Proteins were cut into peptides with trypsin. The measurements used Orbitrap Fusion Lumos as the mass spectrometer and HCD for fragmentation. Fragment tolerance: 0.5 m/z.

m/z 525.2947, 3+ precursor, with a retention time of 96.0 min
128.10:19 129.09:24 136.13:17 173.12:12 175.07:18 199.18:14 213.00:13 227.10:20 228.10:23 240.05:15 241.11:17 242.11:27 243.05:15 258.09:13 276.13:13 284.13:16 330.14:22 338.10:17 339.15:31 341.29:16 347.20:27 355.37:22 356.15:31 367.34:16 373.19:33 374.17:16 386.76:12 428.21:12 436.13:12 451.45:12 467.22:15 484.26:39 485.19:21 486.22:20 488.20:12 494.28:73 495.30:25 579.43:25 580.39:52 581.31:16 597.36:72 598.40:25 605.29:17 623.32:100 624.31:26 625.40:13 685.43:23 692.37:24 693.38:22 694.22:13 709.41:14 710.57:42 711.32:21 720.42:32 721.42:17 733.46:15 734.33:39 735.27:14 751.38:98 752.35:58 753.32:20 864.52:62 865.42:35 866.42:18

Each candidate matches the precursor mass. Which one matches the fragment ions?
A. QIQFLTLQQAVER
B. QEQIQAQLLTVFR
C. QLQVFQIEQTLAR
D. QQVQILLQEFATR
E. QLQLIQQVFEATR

The answer is D, QQVQILLQEFATR.

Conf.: 0.99
Annotation: y1 = 175.07 | y2 = 276.13 | y3 = 347.20 | y4 = 494.28 | y5 = 623.32 | y6 = 751.38 | y7 = 864.52 | b4 = 484.26 | b5 = 597.36 | b6 = 710.57 | y3-NH3 = 330.14 | b3-NH3 = 339.15 | b3 or b6++ = 356.15 | b4-NH3 or b8-H2O++ = 467.22 | y5-H2O or b10-H2O++ = 605.29 | y4 isotope = 495.30 | b5 isotope = 598.40 | y5 isotope = 624.31 | y6 isotope = 752.35 | y7 isotope = 865.42